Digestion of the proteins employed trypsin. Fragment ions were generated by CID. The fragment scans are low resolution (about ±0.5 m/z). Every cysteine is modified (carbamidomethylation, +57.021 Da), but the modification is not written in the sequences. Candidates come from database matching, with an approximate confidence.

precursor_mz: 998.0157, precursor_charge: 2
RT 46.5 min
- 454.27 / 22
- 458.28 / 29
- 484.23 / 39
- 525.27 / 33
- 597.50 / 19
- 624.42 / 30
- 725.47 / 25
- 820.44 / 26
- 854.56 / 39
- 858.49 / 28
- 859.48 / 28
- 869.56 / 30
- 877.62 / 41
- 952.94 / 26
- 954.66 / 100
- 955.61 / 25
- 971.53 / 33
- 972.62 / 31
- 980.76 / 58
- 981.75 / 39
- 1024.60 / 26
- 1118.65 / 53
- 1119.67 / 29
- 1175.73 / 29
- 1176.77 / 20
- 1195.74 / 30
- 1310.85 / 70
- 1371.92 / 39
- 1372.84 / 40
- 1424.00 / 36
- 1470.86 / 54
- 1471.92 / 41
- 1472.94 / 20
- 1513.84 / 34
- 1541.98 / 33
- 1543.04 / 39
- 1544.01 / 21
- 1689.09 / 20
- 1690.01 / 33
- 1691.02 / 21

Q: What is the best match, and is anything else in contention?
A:
1. ARLMQEEIFGPVVAFCK, 99%

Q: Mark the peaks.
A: 454.27 is y3, 525.27 is y4, 624.42 is y5, 820.44 is y7, 877.62 is y8, 1024.60 is y9, 858.49 is b7, 971.53 is b8, 1118.65 is b9, 1175.73 is b10, 1371.92 is b12, 1470.86 is b13, 1541.98 is b14, 1689.09 is b15, 859.48 is y8-H2O, 1119.67 is b9 M+1, 1176.77 is b10 M+1, 1372.84 is b12 M+1, 1471.92 is b13 M+1, 1543.04 is b14 M+1